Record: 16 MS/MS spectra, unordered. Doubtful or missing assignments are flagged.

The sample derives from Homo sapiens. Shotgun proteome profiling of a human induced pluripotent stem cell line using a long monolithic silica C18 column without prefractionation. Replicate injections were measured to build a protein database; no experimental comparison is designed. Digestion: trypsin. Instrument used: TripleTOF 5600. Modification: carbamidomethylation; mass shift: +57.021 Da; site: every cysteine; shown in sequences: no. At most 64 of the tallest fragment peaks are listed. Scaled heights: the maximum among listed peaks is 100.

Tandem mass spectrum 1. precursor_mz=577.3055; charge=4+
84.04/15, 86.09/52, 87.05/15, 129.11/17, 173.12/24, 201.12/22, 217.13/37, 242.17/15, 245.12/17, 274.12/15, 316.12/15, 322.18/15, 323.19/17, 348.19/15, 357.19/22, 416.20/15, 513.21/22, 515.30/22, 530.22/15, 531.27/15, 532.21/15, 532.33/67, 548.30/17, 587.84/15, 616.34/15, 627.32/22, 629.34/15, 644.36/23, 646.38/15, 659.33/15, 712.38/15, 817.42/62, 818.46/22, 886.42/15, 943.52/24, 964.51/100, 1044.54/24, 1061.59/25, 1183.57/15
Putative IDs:
1) SIFWELQDIIPFGNNPIFR | 0.90
Formula: C111H160N26O28; Precursor mass error: +1.5 ppm; Intensity explained: 49%; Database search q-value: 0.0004
Interpreted peaks:
| m/z | ion |
|---|---|
| 86.09 | imm(L/I) |
| 173.12 | a2 |
| 201.12 | b2 |
| 322.18 | y2 |
| 348.19 | b3 |
| 515.30 | y4-NH3 |
| 531.27 | y9++ |
| 532.33 | y4 |
| 629.34 | y5-NH3 |
| 644.36 | y11++ |
| 817.42 | y7 |
| 964.51 | y8 |
| 1044.54 | y9-NH3 |

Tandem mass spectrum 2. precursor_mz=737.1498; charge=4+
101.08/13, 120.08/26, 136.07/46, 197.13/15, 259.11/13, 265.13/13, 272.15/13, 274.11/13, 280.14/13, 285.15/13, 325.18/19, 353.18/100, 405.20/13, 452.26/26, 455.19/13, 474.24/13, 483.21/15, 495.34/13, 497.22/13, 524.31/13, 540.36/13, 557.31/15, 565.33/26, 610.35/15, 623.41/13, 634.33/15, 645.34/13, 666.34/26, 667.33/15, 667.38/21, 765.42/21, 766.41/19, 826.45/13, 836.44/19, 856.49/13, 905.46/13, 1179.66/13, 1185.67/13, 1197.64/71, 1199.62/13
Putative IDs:
1) [Gln->pyro-Glu]-QLQVLAGIYPIAQIQEPYTAVGYLASR | 0.60
Interpreted peaks:
| m/z | ion |
|---|---|
| 136.07 | imm(Y) |
| 325.18 | a3 |
| 353.18 | b3 |
| 452.26 | b4 |
| 565.33 | b5 |
| 765.42 | y7 |
| 1179.66 | b11 |
| 1197.64 | y11 |

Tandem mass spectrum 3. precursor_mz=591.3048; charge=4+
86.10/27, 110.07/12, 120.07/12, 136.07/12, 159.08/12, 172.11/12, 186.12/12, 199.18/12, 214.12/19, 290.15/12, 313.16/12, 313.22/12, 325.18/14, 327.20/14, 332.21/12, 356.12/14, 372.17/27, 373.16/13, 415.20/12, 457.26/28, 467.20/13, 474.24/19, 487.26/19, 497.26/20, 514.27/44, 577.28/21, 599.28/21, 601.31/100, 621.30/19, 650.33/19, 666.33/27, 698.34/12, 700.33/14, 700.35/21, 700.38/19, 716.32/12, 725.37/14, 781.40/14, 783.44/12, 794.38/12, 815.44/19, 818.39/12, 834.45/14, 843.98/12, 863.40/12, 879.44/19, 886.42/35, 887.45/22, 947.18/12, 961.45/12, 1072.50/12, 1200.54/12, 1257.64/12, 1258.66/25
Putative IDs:
1) FSGNFLVNLLGQWADVSGGGPAR | 0.90
Formula: C107H160N30O31; Precursor mass error: +1.5 ppm; Intensity explained: 34%; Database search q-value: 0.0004
Interpreted peaks:
| m/z | ion |
|---|---|
| 86.10 | imm(L/I) |
| 172.11 | y3++ |
| 372.17 | GQW internal |
| 457.26 | y5 |
| 497.26 | y6-NH3 |
| 514.27 | y6 |
| 601.31 | y7 |
| 666.33 | b6 |
| 700.38 | y8 |
| 879.44 | b8 |
| 1072.50 | y11 |

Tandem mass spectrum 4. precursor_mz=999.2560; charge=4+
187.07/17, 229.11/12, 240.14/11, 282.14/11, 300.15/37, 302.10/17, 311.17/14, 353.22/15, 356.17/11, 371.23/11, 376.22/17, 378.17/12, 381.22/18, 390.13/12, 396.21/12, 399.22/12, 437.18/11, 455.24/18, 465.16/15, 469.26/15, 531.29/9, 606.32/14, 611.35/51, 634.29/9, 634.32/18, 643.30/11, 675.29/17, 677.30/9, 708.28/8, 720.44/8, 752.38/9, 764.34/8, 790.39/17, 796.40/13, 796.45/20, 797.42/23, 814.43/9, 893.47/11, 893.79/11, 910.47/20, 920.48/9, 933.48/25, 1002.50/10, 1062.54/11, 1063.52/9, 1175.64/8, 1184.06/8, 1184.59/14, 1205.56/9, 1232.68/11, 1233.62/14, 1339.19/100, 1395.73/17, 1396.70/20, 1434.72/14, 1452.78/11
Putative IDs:
1) EGLVEGEDYVLLPAAAWHYLVSWYGLEHGQPPIER | 0.60
Interpreted peaks:
| m/z | ion |
|---|---|
| 187.07 | b2 |
| 240.14 | PAA internal |
| 300.15 | b3 |
| 371.23 | a4 |
| 376.22 | YVL internal |
| 378.17 | DYV internal |
| 381.22 | b4-H2O |
| 399.22 | b4 |
| 437.18 | SWY internal |
| 465.16 | GEDY internal |
| 611.35 | y5 |
| 933.48 | y8 |
| 1062.54 | y9 |
| 1339.19 | y23++ |
| 1395.73 | y24++ |
| 1396.70 | b13-H2O |

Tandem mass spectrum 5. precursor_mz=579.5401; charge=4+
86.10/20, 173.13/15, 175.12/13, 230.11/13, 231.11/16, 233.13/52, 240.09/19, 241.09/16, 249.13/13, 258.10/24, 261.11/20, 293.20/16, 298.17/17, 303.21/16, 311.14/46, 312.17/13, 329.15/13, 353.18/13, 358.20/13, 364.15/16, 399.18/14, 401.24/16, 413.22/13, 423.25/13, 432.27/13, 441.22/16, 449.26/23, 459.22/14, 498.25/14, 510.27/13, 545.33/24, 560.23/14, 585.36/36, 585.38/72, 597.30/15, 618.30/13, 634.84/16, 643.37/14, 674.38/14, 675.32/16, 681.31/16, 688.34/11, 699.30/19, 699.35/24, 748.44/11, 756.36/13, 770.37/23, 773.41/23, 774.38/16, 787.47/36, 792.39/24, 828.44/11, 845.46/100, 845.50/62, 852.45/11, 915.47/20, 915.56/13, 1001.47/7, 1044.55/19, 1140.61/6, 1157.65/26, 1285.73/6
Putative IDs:
1) EQALQEAMEQLEQLELERK | 0.90
Formula: C97H163N27O36S; Precursor mass error: -7.0 ppm; Intensity explained: 26%; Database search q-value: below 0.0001
Interpreted peaks:
| m/z | ion |
|---|---|
| 86.10 | imm(L/I) |
| 230.11 | a2 |
| 241.09 | b2-NH3 |
| 303.21 | y2 |
| 311.14 | b3-H2O |
| 449.26 | y7-H2O++ |
| 634.84 | y10-NH3++ |
| 643.37 | y10++ |
| 674.38 | y5 |
| 681.31 | b6-H2O |
| 770.37 | b7 |
| 773.41 | y12++ |
| 787.47 | y6 |
| 1044.55 | y8 |
| 1140.61 | y9-NH3 |
| 1157.65 | y9 |
| 1285.73 | y10 |

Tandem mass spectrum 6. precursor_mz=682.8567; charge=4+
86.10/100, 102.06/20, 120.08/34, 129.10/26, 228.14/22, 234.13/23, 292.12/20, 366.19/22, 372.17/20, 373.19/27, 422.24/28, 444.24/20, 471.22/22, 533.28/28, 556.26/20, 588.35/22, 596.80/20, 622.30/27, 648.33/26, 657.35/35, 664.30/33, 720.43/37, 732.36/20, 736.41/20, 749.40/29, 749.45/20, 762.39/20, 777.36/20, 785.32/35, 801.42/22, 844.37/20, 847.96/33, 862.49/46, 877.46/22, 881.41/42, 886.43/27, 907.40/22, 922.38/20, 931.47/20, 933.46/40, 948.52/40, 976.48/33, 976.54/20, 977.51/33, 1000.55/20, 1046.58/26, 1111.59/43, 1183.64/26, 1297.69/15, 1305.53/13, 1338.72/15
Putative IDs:
1) ELEYLEEVPPGNVLGIGGLQDFVLK | 0.60
Interpreted peaks:
| m/z | ion |
|---|---|
| 86.10 | imm(L/I) |
| 102.06 | a1 |
| 120.08 | imm(F) |
| 372.17 | b3 |
| 777.36 | b6 |
| 862.49 | y7 |
| 976.54 | y9 |

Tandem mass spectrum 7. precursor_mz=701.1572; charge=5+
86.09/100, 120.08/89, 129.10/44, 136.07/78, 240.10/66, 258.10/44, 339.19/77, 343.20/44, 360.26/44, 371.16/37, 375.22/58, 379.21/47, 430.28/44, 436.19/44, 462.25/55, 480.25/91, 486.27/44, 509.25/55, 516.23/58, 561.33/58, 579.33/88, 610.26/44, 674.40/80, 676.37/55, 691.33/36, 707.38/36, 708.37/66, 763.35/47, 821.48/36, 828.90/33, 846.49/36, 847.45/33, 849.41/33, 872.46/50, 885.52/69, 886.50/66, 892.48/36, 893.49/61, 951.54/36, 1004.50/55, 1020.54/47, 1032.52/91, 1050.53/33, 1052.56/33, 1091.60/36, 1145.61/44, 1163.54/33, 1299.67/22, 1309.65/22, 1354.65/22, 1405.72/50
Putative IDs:
1) HLQTVQQNTIYTCATPLQEALAQAFWIDIK | 0.90
Formula: C158H245N41O47S; Precursor mass error: -7.6 ppm; Intensity explained: 41%; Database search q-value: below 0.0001
Interpreted peaks:
| m/z | ion |
|---|---|
| 86.09 | imm(L/I) |
| 136.07 | imm(Y) |
| 343.20 | LQT internal |
| 371.16 | QQN internal |
| 375.22 | y3 |
| 379.21 | b3 |
| 462.25 | b4-H2O |
| 480.25 | b4 |
| 579.33 | b5 |
| 674.40 | y5 |
| 707.38 | b6 |
| 892.48 | y7 |
| 1020.54 | y8 |
| 1032.52 | b9-H2O |
| 1050.53 | b9 |
| 1091.60 | y9 |
| 1145.61 | b10-H2O |
| 1309.65 | b11-NH3 |
| 1405.72 | b25-H2O++ |

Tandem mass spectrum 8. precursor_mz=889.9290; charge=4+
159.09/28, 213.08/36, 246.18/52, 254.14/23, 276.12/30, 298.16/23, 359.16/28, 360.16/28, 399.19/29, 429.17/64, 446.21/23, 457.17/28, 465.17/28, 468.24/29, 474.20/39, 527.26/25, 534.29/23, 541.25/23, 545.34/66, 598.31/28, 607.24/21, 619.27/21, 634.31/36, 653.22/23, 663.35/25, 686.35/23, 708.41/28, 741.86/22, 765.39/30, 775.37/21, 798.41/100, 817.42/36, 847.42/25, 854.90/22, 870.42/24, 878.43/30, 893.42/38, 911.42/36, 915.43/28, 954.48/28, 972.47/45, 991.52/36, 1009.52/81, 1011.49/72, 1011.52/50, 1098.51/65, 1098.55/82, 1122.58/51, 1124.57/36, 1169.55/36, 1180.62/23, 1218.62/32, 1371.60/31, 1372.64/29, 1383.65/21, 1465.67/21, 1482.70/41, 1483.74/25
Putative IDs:
1) DPFNPFELTNHAVLLVGYGTDSASGMDYWIVK | 0.90
Formula: C164H238N38O49S; Precursor mass error: -4.3 ppm; Intensity explained: 38%; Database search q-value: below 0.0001
Interpreted peaks:
| m/z | ion |
|---|---|
| 246.18 | y2 |
| 360.16 | b3 |
| 446.21 | a4 |
| 457.17 | b4-NH3 |
| 474.20 | b4 |
| 541.25 | y9-NH3++ |
| 545.34 | y4 |
| 708.41 | y5 |
| 741.86 | b13++ |
| 798.41 | b14++ |
| 954.48 | y7 |
| 972.47 | y18-H2O++ |
| 1011.49 | y8 |
| 1098.51 | y9 |
| 1169.55 | y10 |
| 1371.60 | y12 |
| 1383.65 | b12 |
| 1465.67 | b13-NH3 |
| 1482.70 | b13 |

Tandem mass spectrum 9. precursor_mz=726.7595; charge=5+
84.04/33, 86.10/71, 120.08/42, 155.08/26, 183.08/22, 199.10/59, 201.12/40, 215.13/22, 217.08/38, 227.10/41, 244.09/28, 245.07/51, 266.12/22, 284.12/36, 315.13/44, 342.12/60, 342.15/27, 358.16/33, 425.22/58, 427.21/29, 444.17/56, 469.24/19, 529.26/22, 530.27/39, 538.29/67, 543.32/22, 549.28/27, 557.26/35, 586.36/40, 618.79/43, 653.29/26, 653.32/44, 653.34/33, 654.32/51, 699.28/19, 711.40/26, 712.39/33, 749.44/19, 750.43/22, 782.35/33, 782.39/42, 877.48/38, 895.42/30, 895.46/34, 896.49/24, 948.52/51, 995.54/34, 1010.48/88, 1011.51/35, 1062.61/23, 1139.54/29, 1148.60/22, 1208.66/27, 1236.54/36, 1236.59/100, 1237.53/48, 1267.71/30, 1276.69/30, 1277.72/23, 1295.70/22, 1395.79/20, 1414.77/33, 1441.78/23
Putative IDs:
1) AQDEIPALSVSRPQTGLSFLGPEPEDLEDLYSR | 0.90
Formula: C159H249N41O56; Precursor mass error: -7.9 ppm; Intensity explained: 40%; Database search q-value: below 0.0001
Interpreted peaks:
| m/z | ion |
|---|---|
| 84.04 | imm(E-H2O) |
| 86.10 | imm(L/I) |
| 120.08 | imm(F) |
| 183.08 | b2-NH3 |
| 315.13 | b3 |
| 358.16 | DEI internal |
| 425.22 | y3 |
| 444.17 | b4 |
| 529.26 | a5 |
| 538.29 | y4 |
| 557.26 | b5 |
| 618.79 | y10++ |
| 653.32 | y5 |
| 654.32 | b6 |
| 782.39 | y6 |
| 895.46 | y7 |
| 1010.48 | y8 |
| 1139.54 | y9 |
| 1236.59 | y10 |

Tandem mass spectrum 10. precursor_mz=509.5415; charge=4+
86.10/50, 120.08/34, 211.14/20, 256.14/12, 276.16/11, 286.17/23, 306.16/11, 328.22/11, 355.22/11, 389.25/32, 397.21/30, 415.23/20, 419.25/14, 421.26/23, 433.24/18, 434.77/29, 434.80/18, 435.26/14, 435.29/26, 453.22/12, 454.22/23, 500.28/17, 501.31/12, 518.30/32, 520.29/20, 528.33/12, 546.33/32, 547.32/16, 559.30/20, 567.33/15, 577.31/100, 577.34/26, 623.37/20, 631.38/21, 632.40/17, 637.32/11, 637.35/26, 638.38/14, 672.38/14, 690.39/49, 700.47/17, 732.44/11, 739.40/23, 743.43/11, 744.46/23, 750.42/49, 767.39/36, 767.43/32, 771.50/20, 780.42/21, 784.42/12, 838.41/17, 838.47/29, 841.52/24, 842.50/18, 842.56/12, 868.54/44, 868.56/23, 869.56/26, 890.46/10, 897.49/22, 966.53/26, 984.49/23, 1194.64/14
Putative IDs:
1) ALHLSDLFSPLPILELTR | 0.99
Formula: C95H155N23O26; Precursor mass error: -7.1 ppm; Intensity explained: 27%; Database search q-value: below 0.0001
Interpreted peaks:
| m/z | ion |
|---|---|
| 86.10 | imm(L/I) |
| 120.08 | imm(F) |
| 276.16 | y2 |
| 389.25 | y3 |
| 421.26 | y7++ |
| 500.28 | y4-H2O |
| 518.30 | y4 |
| 631.38 | y5 |
| 637.32 | b6 |
| 637.35 | b12-H2O++ |
| 744.46 | y6 |
| 750.42 | b7 |
| 841.52 | y7 |
| 897.49 | b8 |
| 1194.64 | b11 |

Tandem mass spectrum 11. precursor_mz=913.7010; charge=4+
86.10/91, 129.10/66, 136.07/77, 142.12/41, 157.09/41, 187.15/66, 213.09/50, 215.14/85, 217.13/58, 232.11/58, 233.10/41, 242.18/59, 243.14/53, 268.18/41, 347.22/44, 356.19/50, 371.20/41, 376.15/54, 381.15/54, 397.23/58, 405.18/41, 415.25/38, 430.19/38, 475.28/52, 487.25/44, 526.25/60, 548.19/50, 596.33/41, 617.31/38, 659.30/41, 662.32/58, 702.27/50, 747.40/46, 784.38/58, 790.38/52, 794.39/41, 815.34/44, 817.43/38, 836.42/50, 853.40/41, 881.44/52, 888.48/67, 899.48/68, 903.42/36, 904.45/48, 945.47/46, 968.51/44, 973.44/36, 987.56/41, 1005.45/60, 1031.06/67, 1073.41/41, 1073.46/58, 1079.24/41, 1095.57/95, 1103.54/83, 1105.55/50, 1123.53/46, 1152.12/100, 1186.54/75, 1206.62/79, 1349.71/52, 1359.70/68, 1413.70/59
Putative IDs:
1) CVAGCPGLEELYLESNNIFISERPTDVLQTVK | 0.60
Interpreted peaks:
| m/z | ion |
|---|---|
| 86.10 | imm(L/I) |
| 232.11 | a2 |
| 526.25 | PGLEE internal |
| 702.27 | b7 |
| 1031.06 | y18++ |
| 1095.57 | y19++ |
| 1152.12 | y20++ |

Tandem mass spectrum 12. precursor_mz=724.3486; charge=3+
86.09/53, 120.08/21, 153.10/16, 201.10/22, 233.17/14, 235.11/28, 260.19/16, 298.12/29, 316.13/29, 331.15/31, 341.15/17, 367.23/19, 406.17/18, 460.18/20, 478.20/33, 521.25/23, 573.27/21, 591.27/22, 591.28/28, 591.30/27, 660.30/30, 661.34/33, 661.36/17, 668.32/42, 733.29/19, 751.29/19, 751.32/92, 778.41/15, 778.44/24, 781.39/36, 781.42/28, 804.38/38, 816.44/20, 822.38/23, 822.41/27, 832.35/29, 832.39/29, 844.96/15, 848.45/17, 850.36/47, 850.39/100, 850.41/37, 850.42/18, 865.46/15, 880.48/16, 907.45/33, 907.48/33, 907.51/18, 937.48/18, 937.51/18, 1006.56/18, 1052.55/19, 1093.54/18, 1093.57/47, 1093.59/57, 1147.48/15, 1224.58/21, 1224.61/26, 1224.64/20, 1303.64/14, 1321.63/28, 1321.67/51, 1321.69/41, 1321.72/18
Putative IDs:
1) HPNEICVPMSVEFEELLK | 0.99
Formula: C96H151N23O30S2; Precursor mass error: -9.2 ppm; Intensity explained: 40%; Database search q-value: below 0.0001
Interpreted peaks:
| m/z | ion |
|---|---|
| 86.09 | imm(L/I) |
| 298.12 | PMS-H2O internal |
| 316.13 | PMS internal |
| 331.15 | b3-H2O |
| 341.15 | PNE internal |
| 478.20 | b4 |
| 573.27 | b5-H2O |
| 591.28 | b5 |
| 661.34 | y11++ |
| 751.32 | b6 |
| 778.44 | y6 |
| 832.39 | b7-H2O |
| 850.39 | b7 |
| 907.48 | y7 |
| 1006.56 | y8 |
| 1093.57 | y9 |
| 1147.48 | b10-H2O |
| 1224.61 | y10 |
| 1303.64 | y11-H2O |
| 1321.67 | y11 |

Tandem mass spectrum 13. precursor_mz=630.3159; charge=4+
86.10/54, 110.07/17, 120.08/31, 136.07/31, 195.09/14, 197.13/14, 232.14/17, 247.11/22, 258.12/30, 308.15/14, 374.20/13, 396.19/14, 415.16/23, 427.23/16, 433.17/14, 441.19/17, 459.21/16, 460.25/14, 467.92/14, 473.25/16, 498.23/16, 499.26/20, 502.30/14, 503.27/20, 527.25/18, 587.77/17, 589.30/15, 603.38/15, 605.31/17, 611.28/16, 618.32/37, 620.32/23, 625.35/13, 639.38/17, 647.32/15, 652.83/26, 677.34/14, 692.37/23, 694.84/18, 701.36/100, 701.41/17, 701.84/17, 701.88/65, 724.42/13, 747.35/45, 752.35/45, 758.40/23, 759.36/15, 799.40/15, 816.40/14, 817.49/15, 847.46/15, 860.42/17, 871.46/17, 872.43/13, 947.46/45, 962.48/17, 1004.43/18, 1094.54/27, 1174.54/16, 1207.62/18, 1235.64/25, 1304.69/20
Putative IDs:
1) [Gln->pyro-Glu]-QYASLTGTQALPPLFSLGYHQSR | 0.90
Formula: C115H172N30O34; Precursor mass error: -12.2 ppm; Intensity explained: 37%; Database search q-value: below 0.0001
Interpreted peaks:
| m/z | ion |
|---|---|
| 86.10 | imm(L/I) |
| 120.08 | imm(F) |
| 136.07 | imm(Y) |
| 247.11 | a2 |
| 415.16 | b4-H2O |
| 433.17 | b4 |
| 467.92 | y12+++ |
| 652.83 | y11++ |
| 692.37 | y12-H2O++ |
| 701.36 | y12++ |
| 747.35 | y6 |
| 860.42 | y7 |
| 947.46 | y8 |
| 1094.54 | y9 |
| 1207.62 | y10 |
| 1304.69 | y11 |

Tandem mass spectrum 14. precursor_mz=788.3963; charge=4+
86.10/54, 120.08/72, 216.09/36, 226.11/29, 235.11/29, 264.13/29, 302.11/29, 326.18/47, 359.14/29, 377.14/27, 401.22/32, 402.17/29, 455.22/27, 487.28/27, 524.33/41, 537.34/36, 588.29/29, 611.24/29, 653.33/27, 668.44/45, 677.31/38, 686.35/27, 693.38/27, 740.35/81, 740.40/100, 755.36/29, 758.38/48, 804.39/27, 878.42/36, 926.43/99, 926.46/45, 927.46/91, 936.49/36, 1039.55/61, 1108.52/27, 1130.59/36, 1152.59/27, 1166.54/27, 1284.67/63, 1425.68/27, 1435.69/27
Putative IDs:
1) TLVQLLTCSPQDQLQSGELLWSSEYVR | 0.60
Interpreted peaks:
| m/z | ion |
|---|---|
| 86.10 | imm(L/I) |
| 537.34 | b5-H2O |
| 653.33 | y5 |
| 668.44 | b6 |
| 740.35 | y6 |
| 926.43 | y7 |
| 1152.59 | y9 |
| 1425.68 | y12 |

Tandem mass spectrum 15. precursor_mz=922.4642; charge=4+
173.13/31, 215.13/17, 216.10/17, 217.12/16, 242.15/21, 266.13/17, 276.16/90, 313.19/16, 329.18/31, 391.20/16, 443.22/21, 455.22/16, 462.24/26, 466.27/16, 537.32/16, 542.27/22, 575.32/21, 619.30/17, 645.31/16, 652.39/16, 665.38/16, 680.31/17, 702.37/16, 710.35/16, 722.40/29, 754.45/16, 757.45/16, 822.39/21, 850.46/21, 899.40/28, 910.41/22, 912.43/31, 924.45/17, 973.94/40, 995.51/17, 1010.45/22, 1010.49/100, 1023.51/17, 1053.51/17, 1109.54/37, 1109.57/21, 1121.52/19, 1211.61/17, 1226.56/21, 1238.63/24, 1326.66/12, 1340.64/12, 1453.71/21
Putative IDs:
1) TVQLIQALEEVQEFHQLESNLQVCQFLADTR | 0.60
Interpreted peaks:
| m/z | ion |
|---|---|
| 173.13 | a2 |
| 329.18 | b3 |
| 391.20 | y3 |
| 462.24 | y4 |
| 575.32 | y5 |
| 619.30 | y10++ |
| 722.40 | y6 |
| 754.45 | b7 |
| 850.46 | y7 |
| 995.51 | b17-NH3++ |
| 1010.49 | y8 |
| 1109.54 | y9 |

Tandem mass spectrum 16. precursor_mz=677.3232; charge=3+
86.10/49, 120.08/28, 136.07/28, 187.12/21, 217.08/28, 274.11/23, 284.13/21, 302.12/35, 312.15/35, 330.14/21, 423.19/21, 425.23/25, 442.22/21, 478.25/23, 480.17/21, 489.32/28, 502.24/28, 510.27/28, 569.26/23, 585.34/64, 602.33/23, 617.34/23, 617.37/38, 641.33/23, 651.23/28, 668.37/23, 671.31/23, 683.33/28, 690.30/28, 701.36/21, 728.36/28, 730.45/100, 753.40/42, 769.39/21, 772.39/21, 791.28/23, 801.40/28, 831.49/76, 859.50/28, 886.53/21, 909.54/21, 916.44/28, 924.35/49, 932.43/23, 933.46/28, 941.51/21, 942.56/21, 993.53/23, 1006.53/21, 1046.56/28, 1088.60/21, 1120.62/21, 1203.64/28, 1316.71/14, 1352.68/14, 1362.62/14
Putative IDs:
1) SEGFCDIDFQTLESILR | 0.90
Formula: C88H136N22O31S; Precursor mass error: +0.7 ppm; Intensity explained: 30%; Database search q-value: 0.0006
Interpreted peaks:
| m/z | ion |
|---|---|
| 86.10 | imm(L/I) |
| 217.08 | b2 |
| 274.11 | b3 |
| 602.33 | y10-H2O++ |
| 617.37 | y5 |
| 671.31 | parent-H2O+++ |
| 730.45 | y6 |
| 831.49 | y7 |
| 924.35 | b8 |
| 1088.60 | y9-H2O |
| 1203.64 | y10-H2O |
| 1316.71 | y11-H2O |